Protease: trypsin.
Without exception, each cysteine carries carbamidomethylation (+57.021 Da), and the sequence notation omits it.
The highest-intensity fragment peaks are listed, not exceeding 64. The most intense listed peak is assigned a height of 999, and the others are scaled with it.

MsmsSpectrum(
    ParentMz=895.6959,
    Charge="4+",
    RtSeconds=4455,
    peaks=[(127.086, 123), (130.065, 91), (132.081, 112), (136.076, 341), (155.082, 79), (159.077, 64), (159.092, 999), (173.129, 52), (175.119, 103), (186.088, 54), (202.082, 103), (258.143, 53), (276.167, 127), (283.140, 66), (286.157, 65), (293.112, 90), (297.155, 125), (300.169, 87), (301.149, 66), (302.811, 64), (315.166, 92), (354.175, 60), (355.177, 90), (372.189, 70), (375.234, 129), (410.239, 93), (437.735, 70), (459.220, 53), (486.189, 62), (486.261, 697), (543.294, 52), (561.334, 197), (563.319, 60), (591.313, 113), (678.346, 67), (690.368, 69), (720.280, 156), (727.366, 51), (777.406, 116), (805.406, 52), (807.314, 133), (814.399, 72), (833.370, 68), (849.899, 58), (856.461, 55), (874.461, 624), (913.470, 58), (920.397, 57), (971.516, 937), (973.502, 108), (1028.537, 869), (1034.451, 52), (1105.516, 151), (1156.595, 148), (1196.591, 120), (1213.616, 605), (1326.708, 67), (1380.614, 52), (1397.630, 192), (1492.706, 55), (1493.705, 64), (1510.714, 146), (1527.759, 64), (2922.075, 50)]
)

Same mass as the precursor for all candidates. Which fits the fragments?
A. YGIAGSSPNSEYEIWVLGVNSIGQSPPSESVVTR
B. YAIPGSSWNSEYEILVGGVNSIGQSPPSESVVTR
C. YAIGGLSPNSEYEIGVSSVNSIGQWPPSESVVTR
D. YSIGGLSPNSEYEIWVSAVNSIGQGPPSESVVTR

D; YSIGGLSPNSEYEIWVSAVNSIGQGPPSESVVTR. Count of matched b and y ions: 10 for A, 10 for B, 10 for C and 18 for D.

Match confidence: high
Peaks accounted for: 127.086 is internal-GP-CO | 136.076 is imm(Y) | 155.082 is internal-GP | 159.077 is internal-SA | 159.092 is imm(W) | 175.119 is y1 | 186.088 is internal-GQ | 202.082 is internal-NS | 258.143 is internal-SIG | 276.167 is y2 | 283.140 is internal-QGP | 286.157 is internal-WV | 293.112 is internal-EY | 297.155 is internal-NSI-H2O | 300.169 is internal-IW | 301.149 is internal-VNS | 315.166 is internal-NSI | 372.189 is internal-SAVN | 375.234 is y3 | 437.735 is y8++ | 486.261 is y9++ | 561.334 is y5 | 563.319 is a6 | 591.313 is b6 | 678.346 is b7 | 720.280 is internal-PNSEYE | 777.406 is y7 | 805.406 is y16-NH3++ | 874.461 is y8 | 971.516 is y9 | 1028.537 is y10 | 1105.516 is b11 | 1156.595 is y11 | 1196.591 is y12-NH3 | 1213.616 is y12 | 1326.708 is y13 | 1397.630 is b13 | 1492.706 is b14-H2O | 1493.705 is b14-H2O M+1 | 1510.714 is b14